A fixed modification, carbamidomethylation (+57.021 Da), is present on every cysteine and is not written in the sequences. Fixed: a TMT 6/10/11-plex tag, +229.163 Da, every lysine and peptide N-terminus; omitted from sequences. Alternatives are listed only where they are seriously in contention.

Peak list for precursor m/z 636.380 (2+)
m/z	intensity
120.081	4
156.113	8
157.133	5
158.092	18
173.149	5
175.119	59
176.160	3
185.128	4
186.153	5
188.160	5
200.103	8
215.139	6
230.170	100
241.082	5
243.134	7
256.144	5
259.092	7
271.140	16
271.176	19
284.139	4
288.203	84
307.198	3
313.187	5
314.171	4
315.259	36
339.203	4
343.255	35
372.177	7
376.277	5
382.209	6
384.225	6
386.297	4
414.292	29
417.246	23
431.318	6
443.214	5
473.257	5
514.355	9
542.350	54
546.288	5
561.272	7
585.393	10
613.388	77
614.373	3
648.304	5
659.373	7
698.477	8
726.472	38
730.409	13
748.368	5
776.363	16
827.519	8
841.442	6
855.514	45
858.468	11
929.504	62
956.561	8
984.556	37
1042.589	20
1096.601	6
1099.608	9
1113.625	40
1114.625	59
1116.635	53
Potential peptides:
1) IAQALEELR, almost certain
Explained intensity: 75% | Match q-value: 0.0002 | Organism: Rattus norvegicus | Measured neutral mass: 1270.745 Da
Ion assignments:
int AL-CO 157.133
y1-NH3 158.092
y1 175.119
int AL 185.128
int AQ 200.103
int LE-CO 215.139
cleaved tag 230.170
int EE-H2O 241.082
int LE 243.134
int EE 259.092
int AQA 271.140
y2-NH3 271.176
y2 288.203
int QAL 313.187
int ALE 314.171
a1 315.259
b1 343.255
int LEE 372.177
int AQAL 384.225
a2 386.297
b2 414.292
y3 417.246
int ALEE 443.214
a3 514.355
b3 542.350
y4 546.288
a4 585.393
b4 613.388
y5 659.373
a5 698.477
b5 726.472
y6 730.409
a6 827.519
y7-NH3 841.442
b6 855.514
y7 858.468
y8 929.504
a7 956.561
b7 984.556

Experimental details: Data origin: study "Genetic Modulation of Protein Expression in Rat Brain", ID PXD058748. Species sampled: Rattus norvegicus. Experimental condition: material: whole brain. Protease for the digest: trypsin. Mass spectrometer Orbitrap Fusion, fragmentation HCD.